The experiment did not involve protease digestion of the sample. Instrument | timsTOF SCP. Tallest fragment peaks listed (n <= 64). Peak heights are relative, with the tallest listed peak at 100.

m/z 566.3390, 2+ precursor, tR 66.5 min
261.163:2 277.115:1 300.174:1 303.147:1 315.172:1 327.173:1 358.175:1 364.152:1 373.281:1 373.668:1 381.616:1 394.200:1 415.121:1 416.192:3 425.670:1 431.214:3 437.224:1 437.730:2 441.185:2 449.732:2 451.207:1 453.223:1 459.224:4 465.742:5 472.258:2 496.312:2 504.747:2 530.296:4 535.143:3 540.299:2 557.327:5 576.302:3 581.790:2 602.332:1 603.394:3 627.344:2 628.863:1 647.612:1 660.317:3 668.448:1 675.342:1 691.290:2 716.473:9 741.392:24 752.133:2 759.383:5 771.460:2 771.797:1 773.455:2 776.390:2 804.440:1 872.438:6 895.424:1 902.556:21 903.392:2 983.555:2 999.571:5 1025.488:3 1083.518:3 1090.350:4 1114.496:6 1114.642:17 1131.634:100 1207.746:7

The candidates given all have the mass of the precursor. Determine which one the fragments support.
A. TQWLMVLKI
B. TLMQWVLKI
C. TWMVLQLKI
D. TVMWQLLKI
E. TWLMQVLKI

The answer is A.

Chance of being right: 99%
Identified fragments:
373.281,y3
603.394,y5
716.473,y6
902.556,y7
416.192,b3
660.317,b5
759.383,b6
557.327,prec-H2O^2+
431.214,int(WLM)